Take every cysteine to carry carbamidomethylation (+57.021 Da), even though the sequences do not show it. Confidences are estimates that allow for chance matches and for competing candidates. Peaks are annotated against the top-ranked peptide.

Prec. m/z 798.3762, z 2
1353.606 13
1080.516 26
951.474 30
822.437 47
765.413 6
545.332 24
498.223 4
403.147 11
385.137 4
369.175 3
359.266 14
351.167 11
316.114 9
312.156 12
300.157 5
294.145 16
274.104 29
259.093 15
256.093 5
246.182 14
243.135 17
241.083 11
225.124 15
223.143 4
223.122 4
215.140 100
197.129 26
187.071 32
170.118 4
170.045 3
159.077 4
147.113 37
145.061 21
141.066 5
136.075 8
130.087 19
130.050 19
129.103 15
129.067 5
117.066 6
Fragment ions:
147.113,y1 +K
246.182,y2 +V
359.266,y3 +L
545.332,y5 +GE
765.413,y7 +GY
822.437,y8 +G
951.474,y9 +E
1080.516,y10 +E
1353.606,y13 +SGE
243.135,b2 +EL
129.103,y1-H2O
130.087,y1-NH3
225.124,b2-H2O
312.156,b3-H2O
369.175,b4-H2O
498.223,b5-H2O
215.140,a2
117.066,SG-CO internal
145.061,SG internal
159.077,GE-CO internal
187.071,GE internal
241.083,EE-H2O internal
256.093,SGE-H2O internal
259.093,EE internal
274.104,SGE internal
300.157,GEL internal
316.114,GEE internal
403.147,SGEE internal
136.075,imm(Y)
Rank 1: ELSGEEEGGYGELVK
Conf.: 99%
Modified residues: none | Calculated monoisotopic mass: 1594.7362 Da | Error: +1.0 ppm | Share of listed intensity explained: 85% | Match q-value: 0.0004 | From protein: Uncharacterized protein (SMACR_08935, A0A8S8ZPW9) | Residues: 309-323 | Species: Sordaria macrospora | Specificity: one end was not made by the enzyme | Residues the ladder does not order: E1-L2, S3-E5, G9-Y10, G11-E12

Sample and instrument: The sample under study is from Sordaria macrospora. Experimental condition: material: mycelium, biotin affinity-enriched proteins; medium: Biomalt maize medium. Peptides were generated by digestion with trypsin. The experiment used Q Exactive HF as its mass spectrometer. The software merged each recognised isotope cluster into one peak at charge 1.